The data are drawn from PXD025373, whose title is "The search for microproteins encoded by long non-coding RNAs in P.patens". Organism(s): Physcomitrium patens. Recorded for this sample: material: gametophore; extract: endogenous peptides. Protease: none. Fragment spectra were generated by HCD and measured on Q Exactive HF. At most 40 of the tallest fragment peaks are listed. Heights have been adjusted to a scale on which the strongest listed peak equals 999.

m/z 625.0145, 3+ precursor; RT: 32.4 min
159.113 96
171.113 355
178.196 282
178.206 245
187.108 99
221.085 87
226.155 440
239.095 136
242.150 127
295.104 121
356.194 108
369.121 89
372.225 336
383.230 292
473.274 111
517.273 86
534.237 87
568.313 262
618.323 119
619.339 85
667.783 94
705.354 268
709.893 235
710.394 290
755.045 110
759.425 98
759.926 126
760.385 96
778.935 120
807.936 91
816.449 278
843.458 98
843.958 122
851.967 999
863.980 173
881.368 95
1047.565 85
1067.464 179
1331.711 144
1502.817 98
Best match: AVANVFNRAKETVTPKQ (prob. 0.90)
Modifications: none
Molecular formula: C82H137N25O25
Precursor error: -0.0 ppm
Share of listed intensity explained: 59%
Backbone bonds with an ion: 7 of 16
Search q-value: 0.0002
Taxon: Physcomitrium patens
Order not fixed by the main ion series: A1-V2, F6-V13, P15-K16
Assignments: 171.113: b2+, 226.155: int PK, 242.150: b3+, 356.194: b4+, 372.225: y3+, 473.274: y4+, 568.313: y15+++, 619.339: parent-NH3+++, 709.893: y12++, 710.394: y12++ iso1, 759.425: y13++, 759.926: y13++ iso1, 807.936: y14-NH3++, 816.449: y14++, 843.458: y15-NH3++, 843.958: y15-NH3++ iso1, 851.967: y15++, 863.980: b16++